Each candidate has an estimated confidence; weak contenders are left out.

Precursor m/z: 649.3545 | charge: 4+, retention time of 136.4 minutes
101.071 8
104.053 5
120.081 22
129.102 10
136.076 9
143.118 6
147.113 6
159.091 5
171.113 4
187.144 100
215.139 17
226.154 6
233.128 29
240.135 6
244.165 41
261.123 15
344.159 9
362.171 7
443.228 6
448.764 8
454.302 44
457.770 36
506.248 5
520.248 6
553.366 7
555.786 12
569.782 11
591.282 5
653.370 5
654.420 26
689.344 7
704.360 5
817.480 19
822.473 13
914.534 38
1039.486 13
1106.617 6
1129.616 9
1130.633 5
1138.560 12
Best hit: TIPYSDKLFGMVLGSAPYTVPLPK
Confidence: 90%
Mods: none
Theoretical neutral mass: 2593.3866 Da
Mass error: +0.9 ppm
Matched intensity: 79%
Taxon: Mus musculus
Measured neutral mass: 2593.389 Da
Residues whose order the peaks leave open: T1-I2, P3-L13, G14-A16, P21-L22
Annotated peaks: {"imm M": 104.053, "imm F": 120.081, "y1-H2O": 129.102, "imm Y": 136.076, "LG-CO internal": 143.118, "y1": 147.113, "LG internal": 171.113, "a2": 187.144, "b2": 215.139, "y2-H2O": 226.154, "PY-CO internal": 233.128, "y2": 244.165, "PY internal": 261.123, "PYT-H2O internal": 344.159, "PYT internal": 362.171, "y8-H2O²⁺": 448.764, "y4": 454.302, "y8²⁺": 457.770, "y5": 553.366, "y6": 654.420, "PYSDKL internal": 704.360, "y7": 817.480, "y8": 914.534, "y11": 1129.616}

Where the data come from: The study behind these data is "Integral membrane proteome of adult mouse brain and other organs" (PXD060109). This sample is of Mus musculus origin. Sample details: genotype: wild type; material: kidney; extract: integral membrane fraction (carbonate-extracted); time: adult. Digestion was done with trypsin.